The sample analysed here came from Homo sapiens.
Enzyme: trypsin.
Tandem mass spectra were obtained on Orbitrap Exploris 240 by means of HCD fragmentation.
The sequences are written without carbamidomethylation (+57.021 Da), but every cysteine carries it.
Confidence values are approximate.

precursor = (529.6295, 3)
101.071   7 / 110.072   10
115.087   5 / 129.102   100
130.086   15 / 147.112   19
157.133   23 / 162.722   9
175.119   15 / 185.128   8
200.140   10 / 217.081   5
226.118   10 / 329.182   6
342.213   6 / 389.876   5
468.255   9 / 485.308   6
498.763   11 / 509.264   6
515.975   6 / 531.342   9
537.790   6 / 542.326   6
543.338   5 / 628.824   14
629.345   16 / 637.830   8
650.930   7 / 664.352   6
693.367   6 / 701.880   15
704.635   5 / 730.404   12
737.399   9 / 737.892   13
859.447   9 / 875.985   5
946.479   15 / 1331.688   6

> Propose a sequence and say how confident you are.
LAKEAKSETSGPQIK
How sure: high

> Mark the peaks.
{"Q immonium": 101.071, "y1-H2O": 129.102, "y1-NH3": 130.086, "y1": 147.112, "a2": 157.133, "b2": 185.128, "int AKE": 329.182, "y13^3": 468.255, "y4": 485.308, "y10^2": 537.790, "y5": 542.326, "y12-H2O^2": 628.824, "y12^2": 637.830, "b13^2": 664.352, "y13-NH3^2": 693.367, "y13^2": 701.880, "y7": 730.404, "y14^2": 737.399, "y8": 859.447, "y9": 946.479}